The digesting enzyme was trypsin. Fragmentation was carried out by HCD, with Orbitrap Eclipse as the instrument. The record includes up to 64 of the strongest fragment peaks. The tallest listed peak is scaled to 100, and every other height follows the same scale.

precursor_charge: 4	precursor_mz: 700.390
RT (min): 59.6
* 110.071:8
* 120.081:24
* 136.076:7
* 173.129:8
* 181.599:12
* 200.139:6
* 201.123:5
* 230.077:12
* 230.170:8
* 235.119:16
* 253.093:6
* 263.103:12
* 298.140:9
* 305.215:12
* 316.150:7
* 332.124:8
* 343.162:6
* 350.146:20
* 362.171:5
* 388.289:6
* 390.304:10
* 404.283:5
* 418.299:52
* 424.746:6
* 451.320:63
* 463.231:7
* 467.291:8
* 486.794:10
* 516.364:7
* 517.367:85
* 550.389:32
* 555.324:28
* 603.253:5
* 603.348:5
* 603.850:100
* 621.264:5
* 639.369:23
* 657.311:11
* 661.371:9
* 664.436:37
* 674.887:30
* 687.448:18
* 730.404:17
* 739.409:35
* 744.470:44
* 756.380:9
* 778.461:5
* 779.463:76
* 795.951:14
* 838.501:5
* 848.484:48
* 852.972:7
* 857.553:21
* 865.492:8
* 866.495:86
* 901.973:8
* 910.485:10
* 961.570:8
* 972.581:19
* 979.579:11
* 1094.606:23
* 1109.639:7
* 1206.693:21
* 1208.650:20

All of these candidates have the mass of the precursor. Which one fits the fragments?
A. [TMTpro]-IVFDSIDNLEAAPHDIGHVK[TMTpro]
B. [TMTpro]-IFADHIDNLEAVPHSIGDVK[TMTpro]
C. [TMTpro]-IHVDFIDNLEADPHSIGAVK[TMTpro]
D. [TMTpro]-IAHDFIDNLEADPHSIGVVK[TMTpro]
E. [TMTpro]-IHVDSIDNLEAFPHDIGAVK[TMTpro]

A
Matched b and y ions per candidate: 25 for A, 3 for B, 3 for C, 3 for D and 3 for E.

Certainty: near certain
Annotation:
imm H 110.071
imm F 120.081
internal SI-CO 173.129
internal SI 201.123
internal DN 230.077
internal PH 235.119
internal HD 253.093
internal FD 263.103
internal DSI-H2O 298.140
tag ion 305.215
internal DSI 316.150
internal IDN 343.162
internal PHD 350.146
internal VFD 362.171
a1 390.304
b1 418.299
y1 451.320
internal PHDI 463.231
y6 2+ 486.794
b2 517.367
y2 550.389
y7 2+ 555.324
y8 2+ 603.850
y9 2+ 639.369
internal PHDIGH 657.311
b3 664.436
y10 2+ 674.887
y3 687.448
y11-H2O 2+ 730.404
y11 2+ 739.409
y4 744.470
b4 779.463
y12 2+ 795.951
a5 838.501
b5-H2O 848.484
y13 2+ 852.972
y5 857.553
b5 866.495
y14-NH3 2+ 901.973
y14 2+ 910.485
b6-H2O 961.570
y6 972.581
b6 979.579
b7 1094.606
y7 1109.639
y8 1206.693
b8 1208.650